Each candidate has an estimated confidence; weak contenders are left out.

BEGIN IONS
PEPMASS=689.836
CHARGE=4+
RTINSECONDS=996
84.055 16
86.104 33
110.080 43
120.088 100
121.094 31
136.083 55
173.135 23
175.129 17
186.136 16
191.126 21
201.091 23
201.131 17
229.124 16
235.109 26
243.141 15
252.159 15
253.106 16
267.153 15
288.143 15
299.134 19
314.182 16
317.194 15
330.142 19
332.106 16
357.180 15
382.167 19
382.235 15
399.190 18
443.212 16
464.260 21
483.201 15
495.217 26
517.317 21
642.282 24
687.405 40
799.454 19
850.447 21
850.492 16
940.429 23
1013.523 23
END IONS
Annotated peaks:
| m/z | ion |
|---|---|
| 517.317 | y4 |
| 687.405 | y6 +GI |
| 850.492 | y7 +Y |
| 1013.523 | y8 +Y |
| 243.141 | b2 +IE |
| 495.217 | b4 +HD |
| 642.282 | b5 +F |
| 940.429 | b8 +IGQ |
| 332.106 | int(SDE) |
Suggested sequence: IEHDFIGQMEISDEVYYGIQTLR
Probability: 90%
Elemental formula: C123H186N30O40S | Monoisotopic mass: 2755.3163 Da | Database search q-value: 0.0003 | Protein's organism: Helicobacter pylori | Neutral mass: 2755.315 Da | Order taken from the database: I1-E2, H3-D4, I6-Q8, M9-V15, G18-I19, Q20-R23

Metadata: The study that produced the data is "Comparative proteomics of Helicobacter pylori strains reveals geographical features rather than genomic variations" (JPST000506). Recorded for this sample: organism: Helicobacter pylori. Protein cleavage by trypsin.